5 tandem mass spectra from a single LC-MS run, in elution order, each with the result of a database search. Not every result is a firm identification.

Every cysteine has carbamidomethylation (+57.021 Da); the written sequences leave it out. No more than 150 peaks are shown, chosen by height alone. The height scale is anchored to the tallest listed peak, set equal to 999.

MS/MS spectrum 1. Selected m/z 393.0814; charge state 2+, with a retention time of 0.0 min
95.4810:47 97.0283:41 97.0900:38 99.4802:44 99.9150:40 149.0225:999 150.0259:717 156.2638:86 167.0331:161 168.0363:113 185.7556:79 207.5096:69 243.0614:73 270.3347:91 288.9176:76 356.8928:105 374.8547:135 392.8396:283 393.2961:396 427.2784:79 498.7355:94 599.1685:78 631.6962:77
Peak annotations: no ion series assigned
Suggested sequence: unassigned

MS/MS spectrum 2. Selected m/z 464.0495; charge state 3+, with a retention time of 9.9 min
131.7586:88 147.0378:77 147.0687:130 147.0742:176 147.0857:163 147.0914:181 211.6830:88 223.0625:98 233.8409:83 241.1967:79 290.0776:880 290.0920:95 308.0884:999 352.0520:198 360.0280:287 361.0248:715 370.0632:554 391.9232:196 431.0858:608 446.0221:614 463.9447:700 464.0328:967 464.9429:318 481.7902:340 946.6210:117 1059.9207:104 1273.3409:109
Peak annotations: no ion series assigned
Suggested sequence: no confident match

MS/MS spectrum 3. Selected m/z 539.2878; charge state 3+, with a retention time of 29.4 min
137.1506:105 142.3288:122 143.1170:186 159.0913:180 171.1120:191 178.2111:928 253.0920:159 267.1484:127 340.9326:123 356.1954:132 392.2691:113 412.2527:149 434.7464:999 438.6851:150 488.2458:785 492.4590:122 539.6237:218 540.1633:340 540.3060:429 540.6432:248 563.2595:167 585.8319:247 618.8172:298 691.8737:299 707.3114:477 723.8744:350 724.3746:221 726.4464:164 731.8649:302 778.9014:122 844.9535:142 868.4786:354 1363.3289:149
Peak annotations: no ion series assigned
Suggested sequence: not identified

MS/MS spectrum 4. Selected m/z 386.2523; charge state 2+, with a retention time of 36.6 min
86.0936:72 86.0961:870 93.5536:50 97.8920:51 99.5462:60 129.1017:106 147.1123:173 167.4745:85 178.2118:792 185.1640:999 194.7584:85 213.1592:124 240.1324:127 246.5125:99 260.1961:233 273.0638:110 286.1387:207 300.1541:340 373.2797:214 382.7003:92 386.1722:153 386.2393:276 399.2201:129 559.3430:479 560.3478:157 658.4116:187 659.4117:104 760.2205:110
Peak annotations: 147.1123 [y1], 260.1961 [y2], 373.2797 [y3], 559.3430 [y5], 658.4116 [y6], 213.1592 [b2], 399.2201 [b4], 129.1017 [y1-18], 185.1640 [a2], 286.1387 [internal VAD], 300.1541 [internal ADL], 86.0961 [imm L/I], 560.3478 [y5 isotope], 659.4117 [y6 isotope]
Suggested sequence: LVADLLK
Confidence: 0.85

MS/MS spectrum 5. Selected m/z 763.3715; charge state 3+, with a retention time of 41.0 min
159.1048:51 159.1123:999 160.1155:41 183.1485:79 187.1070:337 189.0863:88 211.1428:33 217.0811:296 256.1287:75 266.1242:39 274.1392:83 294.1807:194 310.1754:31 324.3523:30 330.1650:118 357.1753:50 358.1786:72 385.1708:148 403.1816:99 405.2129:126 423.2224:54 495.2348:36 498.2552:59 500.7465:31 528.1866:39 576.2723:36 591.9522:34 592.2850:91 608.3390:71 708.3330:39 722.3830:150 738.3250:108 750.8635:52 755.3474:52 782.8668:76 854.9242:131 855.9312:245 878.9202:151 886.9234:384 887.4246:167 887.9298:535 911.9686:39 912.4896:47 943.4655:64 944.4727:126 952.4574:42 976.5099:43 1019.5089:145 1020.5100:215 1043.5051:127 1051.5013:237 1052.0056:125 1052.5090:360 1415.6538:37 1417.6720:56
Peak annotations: 423.2224 [y8^2+], 944.4727 [y9], 1051.5013 [y19^2+], 500.7465 [b9^2+], 1417.6720 [y13-18], 708.3330 [b7-17], 1052.0056 [y19^2+ isotope]
Suggested sequence: ADDPLRGQFQTDVARDAADAR
Confidence: 0.45

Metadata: The specimen is from Mycolicibacterium smegmatis. FLAG pull-downs were used to find interaction partners of the essential transcription factor CarD and of ApeB in Mycobacterium smegmatis. Eluates from CarD-FLAG, ApeB-FLAG and untagged wild-type strains were analysed at exponential and stationary growth phase, one run each. Experimental condition: material: cells; genotype: wild type (untagged); time: stationary phase (24 h); medium: Middlebrook 7H9 with 0.2% glycerol and 0.05% Tween 80; extract: anti-FLAG immunoprecipitation eluate. Digestion: trypsin. How were the spectra acquired? On Orbitrap Fusion Lumos, using HCD.